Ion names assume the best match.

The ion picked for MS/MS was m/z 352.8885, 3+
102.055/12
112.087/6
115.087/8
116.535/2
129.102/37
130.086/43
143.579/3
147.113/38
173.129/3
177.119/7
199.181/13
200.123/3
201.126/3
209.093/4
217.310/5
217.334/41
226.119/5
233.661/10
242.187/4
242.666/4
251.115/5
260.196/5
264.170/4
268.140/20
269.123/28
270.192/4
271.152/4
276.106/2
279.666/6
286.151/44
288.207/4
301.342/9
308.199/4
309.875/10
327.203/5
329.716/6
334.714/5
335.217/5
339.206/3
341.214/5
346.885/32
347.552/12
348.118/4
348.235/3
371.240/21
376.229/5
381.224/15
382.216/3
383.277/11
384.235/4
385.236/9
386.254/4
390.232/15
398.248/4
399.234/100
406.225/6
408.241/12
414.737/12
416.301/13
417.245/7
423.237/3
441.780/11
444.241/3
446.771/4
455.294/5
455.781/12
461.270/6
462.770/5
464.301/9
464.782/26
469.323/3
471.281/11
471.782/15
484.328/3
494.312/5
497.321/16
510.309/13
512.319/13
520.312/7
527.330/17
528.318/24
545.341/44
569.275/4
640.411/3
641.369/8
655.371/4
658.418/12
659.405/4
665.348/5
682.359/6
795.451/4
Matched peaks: {"102.055": "a1", "112.087": "R-NH3 immonium", "129.102": "y1-H2O", "130.086": "y1-NH3", "143.579": "b2 2+", "147.113": "y1", "200.123": "b3 2+", "242.187": "y2-H2O", "260.196": "y2", "264.170": "y4-H2O 2+", "268.140": "b2-H2O", "269.123": "b2-NH3", "270.192": "RI internal", "286.151": "b2", "309.875": "y7 3+", "329.716": "y5 2+", "346.885": "prec-H2O 3+", "371.240": "a3", "381.224": "b3-H2O", "382.216": "b3-NH3", "386.254": "y6 2+", "390.232": "b6-H2O 2+", "399.234": "b3", "416.301": "y3", "446.771": "b7-H2O 2+", "455.781": "b7 2+", "464.301": "y7 2+", "484.328": "a4", "494.312": "b4-H2O", "512.319": "b4", "527.330": "y4-H2O", "528.318": "y4-NH3", "545.341": "y4", "640.411": "y5-H2O", "641.369": "b5", "658.418": "y5"}
Possible sequences:
1) ERIIERLK 99%
Chemical formula: C46H85N15O13; Monoisotopic mass: 1055.6451 Da; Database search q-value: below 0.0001
Probably co-isolated: LIRNPNSLK, charge 3, m/z 352.22; its peaks: b3 383.277, y4 461.270, b4 497.321, b7 795.451

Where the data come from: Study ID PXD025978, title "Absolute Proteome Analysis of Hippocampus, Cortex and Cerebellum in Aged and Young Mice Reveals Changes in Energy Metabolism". Material from Mus musculus was analysed. Recorded for this sample: strain: C57BL/10J; extract: SDS lysate, MED FASP LysC and trypsin digest. The protein sample was treated with trypsin for digestion. Data were collected with HCD fragmentation on Q Exactive HF.